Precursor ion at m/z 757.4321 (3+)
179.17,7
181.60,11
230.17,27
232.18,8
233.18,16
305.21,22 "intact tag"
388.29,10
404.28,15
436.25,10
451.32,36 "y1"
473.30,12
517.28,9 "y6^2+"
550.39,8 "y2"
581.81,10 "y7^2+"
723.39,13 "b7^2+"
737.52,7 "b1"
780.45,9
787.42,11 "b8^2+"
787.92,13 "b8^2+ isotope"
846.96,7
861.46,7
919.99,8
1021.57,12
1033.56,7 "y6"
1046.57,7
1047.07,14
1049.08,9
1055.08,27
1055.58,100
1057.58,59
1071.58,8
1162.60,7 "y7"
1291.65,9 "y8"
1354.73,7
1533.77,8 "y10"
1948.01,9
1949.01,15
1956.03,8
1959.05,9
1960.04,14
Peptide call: (tmtpro)-K(tmtpro)LEEEGEQFVK(tmtpro), carrying a sodium ion in place of a proton (+21.982 Da) at an undetermined site [90%]
Protein: Sterol carrier protein 2 (Scp2, P32020); Residues: 443-453

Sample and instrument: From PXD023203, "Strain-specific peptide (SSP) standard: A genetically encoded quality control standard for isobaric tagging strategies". Source species: Mus musculus. Recorded for this sample: material: liver; mixed channels: liver from 8 mouse strains (129S1/SvImJ, A/J, C57BL/6J, CAST/EiJ, NOD/ShiLtJ, NZO/HlLtJ, PWK/PhJ, WSB/EiJ). Digestion enzyme: trypsin. Instrument = Orbitrap Eclipse; fragmentation = HCD.